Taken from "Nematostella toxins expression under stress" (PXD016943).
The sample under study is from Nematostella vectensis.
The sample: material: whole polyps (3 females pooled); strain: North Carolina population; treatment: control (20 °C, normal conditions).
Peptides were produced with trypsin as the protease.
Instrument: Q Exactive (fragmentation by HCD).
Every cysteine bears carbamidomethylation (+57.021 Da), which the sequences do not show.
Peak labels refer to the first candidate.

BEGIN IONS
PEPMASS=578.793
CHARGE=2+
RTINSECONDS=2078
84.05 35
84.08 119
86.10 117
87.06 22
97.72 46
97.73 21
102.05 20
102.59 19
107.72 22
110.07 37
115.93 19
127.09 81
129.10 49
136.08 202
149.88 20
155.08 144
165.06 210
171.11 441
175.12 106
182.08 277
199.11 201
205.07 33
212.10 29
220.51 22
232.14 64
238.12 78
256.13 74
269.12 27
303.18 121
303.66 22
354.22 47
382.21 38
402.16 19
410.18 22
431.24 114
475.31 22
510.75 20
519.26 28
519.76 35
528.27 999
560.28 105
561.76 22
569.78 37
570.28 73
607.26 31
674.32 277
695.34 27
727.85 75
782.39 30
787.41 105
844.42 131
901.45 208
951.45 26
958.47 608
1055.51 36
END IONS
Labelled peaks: 84.05 is immonium E-H2O | 86.10 is immonium L/I | 87.06 is immonium N | 102.05 is immonium E | 127.09 is internal-PG-CO | 155.08 is internal-PG | 171.11 is a2 | 175.12 is y1 | 199.11 is b2 | 212.10 is internal-PGG | 232.14 is y2 | 238.12 is b3-H2O | 256.13 is b3 | 269.12 is internal-PGGG | 303.18 is y3 | 382.21 is internal-PGGGL | 431.24 is y4 | 519.26 is y11-H2O++ | 519.76 is y11-NH3++ | 528.27 is y11++ | 560.28 is y5 | 569.78 is precursor-H2O++ | 674.32 is y6 | 787.41 is y7 | 844.42 is y8 | 901.45 is y9 | 958.47 is y10
Best hit: TPGGGLNEQAGR, probability 99%
Formula: C46H77N17O18
Theoretical neutral mass: 1155.5632 Da
Protein: protein disulfide-isomerase (NEMVEDRAFT_v1g239368, A7RMG9)
Protein positions: 253-264
Neutral mass: 1155.571 Da